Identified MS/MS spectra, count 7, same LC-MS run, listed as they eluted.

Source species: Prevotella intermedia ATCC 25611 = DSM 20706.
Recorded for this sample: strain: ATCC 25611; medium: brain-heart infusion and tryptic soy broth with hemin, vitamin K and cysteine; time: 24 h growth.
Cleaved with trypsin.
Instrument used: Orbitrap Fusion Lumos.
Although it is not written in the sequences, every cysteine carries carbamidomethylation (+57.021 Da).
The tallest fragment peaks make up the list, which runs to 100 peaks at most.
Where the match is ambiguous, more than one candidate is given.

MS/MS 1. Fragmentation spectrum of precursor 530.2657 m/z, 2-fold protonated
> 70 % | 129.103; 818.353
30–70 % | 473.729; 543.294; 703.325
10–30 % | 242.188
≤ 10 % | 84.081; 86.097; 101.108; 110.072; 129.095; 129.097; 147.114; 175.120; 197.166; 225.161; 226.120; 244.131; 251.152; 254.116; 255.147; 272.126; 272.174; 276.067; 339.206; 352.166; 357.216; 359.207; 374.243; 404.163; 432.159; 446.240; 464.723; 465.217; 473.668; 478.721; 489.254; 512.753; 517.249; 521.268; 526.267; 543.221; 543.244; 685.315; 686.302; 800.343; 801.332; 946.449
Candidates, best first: {"LKDCPSSPR": "near certain"}
Assigned peaks:
m/z 818.353: y7
m/z 703.325: y6
m/z 473.729: y8(2+)
m/z 543.294: y5
m/z 242.188: b2
m/z 357.216: b3
m/z 84.081: imm. K-NH3
m/z 86.097: imm. L/I
m/z 432.159: CPSS internal
m/z 272.126: PSS internal
m/z 272.174: y2
m/z 465.217: y8-NH3(2+)
m/z 946.449: y8
m/z 255.147: y2-NH3
m/z 276.067: DC internal
m/z 446.240: y4
m/z 225.161: b2-NH3
m/z 517.249: b4
m/z 175.120: y1
m/z 254.116: PSS-H2O internal
m/z 359.207: y3
m/z 339.206: b3-H2O
m/z 244.131: KD internal
m/z 526.267: y5-NH3
m/z 404.163: KDC internal
m/z 352.166: y6(2+)
m/z 801.332: y7-NH3
m/z 800.343: y7-H2O
m/z 464.723: y8-H2O(2+)
m/z 521.268: precursor-H2O(2+)
m/z 686.302: y6-NH3
m/z 489.254: a4
m/z 101.108: imm. K
m/z 685.315: y6-H2O

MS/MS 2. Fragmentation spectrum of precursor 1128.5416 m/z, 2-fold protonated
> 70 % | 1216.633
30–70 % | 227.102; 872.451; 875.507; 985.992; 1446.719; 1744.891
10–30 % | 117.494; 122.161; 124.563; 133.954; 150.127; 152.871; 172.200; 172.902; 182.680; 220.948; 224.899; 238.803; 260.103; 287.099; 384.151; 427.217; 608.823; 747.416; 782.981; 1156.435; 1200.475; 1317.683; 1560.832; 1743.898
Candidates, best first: {"NGDPEPSIETPEDKPNFTLR": "very likely"}
Assigned peaks:
m/z 1216.633: y10
m/z 875.507: y7
m/z 1744.891: y15+i
m/z 872.451: y15(2+)
m/z 1446.719: y12
m/z 227.102: PE internal
m/z 1743.898: y15
m/z 747.416: y6
m/z 427.217: EPSI internal
m/z 1317.683: y11
m/z 608.823: y10(2+)
m/z 287.099: b3
m/z 384.151: b4

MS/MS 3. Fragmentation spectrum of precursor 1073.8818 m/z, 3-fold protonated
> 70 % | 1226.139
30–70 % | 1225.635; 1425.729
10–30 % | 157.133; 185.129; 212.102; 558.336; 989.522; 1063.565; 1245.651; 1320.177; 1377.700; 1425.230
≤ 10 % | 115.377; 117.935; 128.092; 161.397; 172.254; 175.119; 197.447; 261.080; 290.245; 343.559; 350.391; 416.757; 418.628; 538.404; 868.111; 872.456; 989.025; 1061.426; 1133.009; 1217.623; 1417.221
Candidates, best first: {"ALADPNSTPQTFGRPGHINPLYAQDNGVLR": "very likely"}
Assigned peaks:
m/z 1226.139: y22(2+)+i
m/z 1225.635: y22(2+)
m/z 1425.729: y26(2+)+i
m/z 558.336: y5
m/z 157.133: a2
m/z 185.129: b2
m/z 1425.230: y26(2+)
m/z 1245.651: y11
m/z 989.522: y18(2+)+i
m/z 989.025: y18(2+)
m/z 175.119: y1
m/z 872.456: y8

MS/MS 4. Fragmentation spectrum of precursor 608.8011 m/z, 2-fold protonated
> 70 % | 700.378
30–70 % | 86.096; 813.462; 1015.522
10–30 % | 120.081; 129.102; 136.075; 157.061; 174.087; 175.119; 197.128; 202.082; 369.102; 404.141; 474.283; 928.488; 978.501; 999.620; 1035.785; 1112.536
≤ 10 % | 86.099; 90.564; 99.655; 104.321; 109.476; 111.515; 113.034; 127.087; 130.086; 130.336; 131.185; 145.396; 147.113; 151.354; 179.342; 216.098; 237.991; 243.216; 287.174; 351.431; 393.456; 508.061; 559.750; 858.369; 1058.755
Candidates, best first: {"NSSDLPEWIR": "near certain"}
Assigned peaks:
m/z 700.378: y5
m/z 1015.522: y8
m/z 813.462: y6
m/z 86.096: imm. L/I
m/z 928.488: y7
m/z 174.087: a2
m/z 175.119: y1
m/z 202.082: b2
m/z 474.283: y3
m/z 404.141: b4

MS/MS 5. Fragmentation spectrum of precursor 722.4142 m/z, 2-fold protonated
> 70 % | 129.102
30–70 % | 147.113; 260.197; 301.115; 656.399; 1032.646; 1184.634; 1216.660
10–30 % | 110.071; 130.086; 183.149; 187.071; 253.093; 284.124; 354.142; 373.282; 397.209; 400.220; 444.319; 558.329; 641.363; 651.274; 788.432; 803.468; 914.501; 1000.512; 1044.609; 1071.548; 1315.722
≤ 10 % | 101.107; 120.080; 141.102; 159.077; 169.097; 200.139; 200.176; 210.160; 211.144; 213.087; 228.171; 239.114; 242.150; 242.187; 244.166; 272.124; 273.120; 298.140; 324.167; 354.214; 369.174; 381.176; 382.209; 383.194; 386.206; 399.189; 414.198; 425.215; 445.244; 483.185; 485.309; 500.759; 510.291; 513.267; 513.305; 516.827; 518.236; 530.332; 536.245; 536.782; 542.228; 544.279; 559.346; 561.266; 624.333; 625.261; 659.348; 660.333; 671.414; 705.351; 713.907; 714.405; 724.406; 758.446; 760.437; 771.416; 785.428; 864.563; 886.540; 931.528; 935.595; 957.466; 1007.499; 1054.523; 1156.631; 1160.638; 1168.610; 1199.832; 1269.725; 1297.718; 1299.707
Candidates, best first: {"KVGDLQFPDALLK": "near certain"}
Assigned peaks:
m/z 129.102: y1-H2O
m/z 656.399: y6
m/z 147.113: y1
m/z 260.197: y2
m/z 1216.660: y11
m/z 1184.634: b11
m/z 803.468: y7
m/z 1071.548: b10
m/z 444.319: y4
m/z 788.432: b7
m/z 130.086: y1-NH3
m/z 1000.512: b9
m/z 284.124: PDA internal
m/z 400.220: b4
m/z 1315.722: y12
m/z 397.209: PDAL internal
m/z 1044.609: y9
m/z 187.071: DA internal
m/z 914.501: y8-NH3
m/z 373.282: y3
m/z 641.363: b6
m/z 1297.718: b12
m/z 211.144: b2-NH3
m/z 213.087: PD internal
m/z 414.198: GDLQ internal
m/z 228.171: b2
m/z 931.528: y8
m/z 386.206: b7-NH3(2+)
m/z 200.176: a2
m/z 714.405: precursor-NH3(2+)+i
m/z 513.305: b5
m/z 101.107: a1
m/z 242.187: y2-H2O
m/z 713.907: precursor-NH3(2+)
m/z 159.077: DA-CO internal
m/z 1156.631: a11
m/z 383.194: b4-NH3
m/z 760.437: a7
m/z 272.124: VGD internal
m/z 1269.725: a12
m/z 485.309: a5
m/z 382.209: b4-H2O
m/z 120.080: imm. F
m/z 242.150: LQ internal
m/z 500.759: b9(2+)
m/z 210.160: b2-H2O
m/z 559.346: y5
m/z 510.291: PDALL internal
m/z 624.333: b6-NH3
m/z 1054.523: b10-NH3

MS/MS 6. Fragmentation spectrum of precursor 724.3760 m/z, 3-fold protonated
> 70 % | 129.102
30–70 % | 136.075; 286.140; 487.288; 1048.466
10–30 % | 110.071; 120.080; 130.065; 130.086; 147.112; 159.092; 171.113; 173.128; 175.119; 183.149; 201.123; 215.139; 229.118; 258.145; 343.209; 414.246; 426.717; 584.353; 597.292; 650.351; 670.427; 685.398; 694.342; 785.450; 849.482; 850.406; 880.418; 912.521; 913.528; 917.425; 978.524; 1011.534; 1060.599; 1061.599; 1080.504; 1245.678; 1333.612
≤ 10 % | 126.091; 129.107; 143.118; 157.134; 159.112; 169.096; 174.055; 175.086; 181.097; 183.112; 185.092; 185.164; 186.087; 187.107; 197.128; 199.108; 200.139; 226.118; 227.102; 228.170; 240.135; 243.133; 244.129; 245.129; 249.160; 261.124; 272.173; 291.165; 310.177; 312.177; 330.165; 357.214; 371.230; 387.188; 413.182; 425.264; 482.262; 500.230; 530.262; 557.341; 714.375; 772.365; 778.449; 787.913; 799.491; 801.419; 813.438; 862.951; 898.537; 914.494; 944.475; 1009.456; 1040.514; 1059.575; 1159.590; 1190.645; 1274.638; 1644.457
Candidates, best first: {"[-17.0265]-QLKEDPWEAIEAKYPVGSK": "very likely"}
Assigned peaks:
m/z 129.102: y1-H2O
m/z 487.288: y5
m/z 136.075: imm. Y
m/z 978.524: y9
m/z 147.112: y1
m/z 597.292: b5
m/z 1080.504: b9
m/z 849.482: y8
m/z 880.418: b7
m/z 650.351: y6
m/z 130.086: y1-NH3
m/z 159.092: imm. W
m/z 694.342: b6
m/z 1009.456: b8
m/z 187.107: y4-NH3(2+)
m/z 787.913: y14(2+)
m/z 197.128: a2
m/z 778.449: y7
m/z 291.165: y3
m/z 371.230: LKE internal
m/z 226.118: VGS-H2O internal
m/z 413.182: PWE internal
m/z 482.262: b4
m/z 244.129: VGS internal
Likely co-fragmented peptide: SIGQFNLTGIAPAR [z=2] - y1 175.119, b2 201.123, b3 258.145, y3 343.209, y4 414.246, y6 584.353, y7 685.398, y9 912.521

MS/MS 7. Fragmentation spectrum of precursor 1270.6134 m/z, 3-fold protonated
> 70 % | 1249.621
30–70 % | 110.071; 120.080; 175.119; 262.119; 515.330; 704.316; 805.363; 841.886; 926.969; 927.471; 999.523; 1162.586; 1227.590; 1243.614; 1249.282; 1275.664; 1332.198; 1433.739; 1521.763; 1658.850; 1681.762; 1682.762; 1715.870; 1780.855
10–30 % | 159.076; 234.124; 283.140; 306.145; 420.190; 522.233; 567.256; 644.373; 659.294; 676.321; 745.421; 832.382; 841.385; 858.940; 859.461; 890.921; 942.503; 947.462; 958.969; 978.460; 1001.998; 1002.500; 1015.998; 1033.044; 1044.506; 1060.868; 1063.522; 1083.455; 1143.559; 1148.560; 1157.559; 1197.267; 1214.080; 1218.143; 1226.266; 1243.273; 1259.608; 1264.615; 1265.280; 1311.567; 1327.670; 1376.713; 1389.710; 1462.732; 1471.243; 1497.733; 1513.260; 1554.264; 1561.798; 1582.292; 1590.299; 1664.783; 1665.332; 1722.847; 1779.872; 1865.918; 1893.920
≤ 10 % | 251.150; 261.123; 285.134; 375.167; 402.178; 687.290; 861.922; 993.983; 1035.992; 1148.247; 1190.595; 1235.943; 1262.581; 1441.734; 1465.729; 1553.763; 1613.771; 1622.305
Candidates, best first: {"SAFNFHTYDIDRVDVLHGPQGTLYGM[+15.9949]NTEGGLIR": "near certain"}
Assigned peaks:
m/z 1249.621: precursor-CH4SO(3+)+i
m/z 1162.586: y11-CH4SO
m/z 999.523: y10-CH4SO
m/z 1715.870: y17-CH4SO
m/z 110.071: imm. H
m/z 515.330: y5
m/z 927.471: y18-CH4SO(2+)+i
m/z 841.886: b14(2+)+i
m/z 1433.739: y14-CH4SO
m/z 1658.850: y16-CH4SO
m/z 1682.762: b14+i
m/z 805.363: b7
m/z 1275.664: y12-CH4SO
m/z 175.119: y1
m/z 120.080: imm. F
m/z 1521.763: y28-CH4SO(2+)
m/z 1227.590: b22-NH3(2+)
m/z 1681.762: b14
m/z 926.969: y18-CH4SO(2+)
m/z 1249.282: precursor-CH4SO(3+)
m/z 704.316: b6
m/z 890.921: b15(2+)
m/z 841.385: b14(2+)
m/z 420.190: b4
m/z 676.321: a6
m/z 947.462: b16(2+)
m/z 1015.998: b17(2+)
m/z 1083.455: b9
m/z 1893.920: b16
m/z 859.461: y8
m/z 1590.299: y29-CH4SO(2+)
m/z 567.256: b5
m/z 306.145: b3
m/z 1376.713: y13-CH4SO
m/z 1063.522: y10
m/z 1554.264: y28(2+)+i
m/z 1779.872: y17
m/z 644.373: y6
m/z 1722.847: y16
m/z 1311.567: b11
m/z 1497.733: y14
m/z 1044.506: b18(2+)
m/z 1865.918: a16
m/z 1264.615: precursor-H2O(3+)
m/z 832.382: b14-H2O(2+)
m/z 958.969: y18(2+)
m/z 283.140: GPQ internal
m/z 942.503: y9-CH4SO
m/z 159.076: b2
m/z 1561.798: y15-CH4SO
m/z 745.421: y7
m/z 1613.771: y29-NH3(2+)
m/z 1035.992: b18-NH3(2+)
m/z 687.290: b6-NH3
m/z 402.178: b4-H2O
m/z 1553.763: y28(2+)
m/z 861.922: y16(2+)
m/z 1622.305: y29(2+)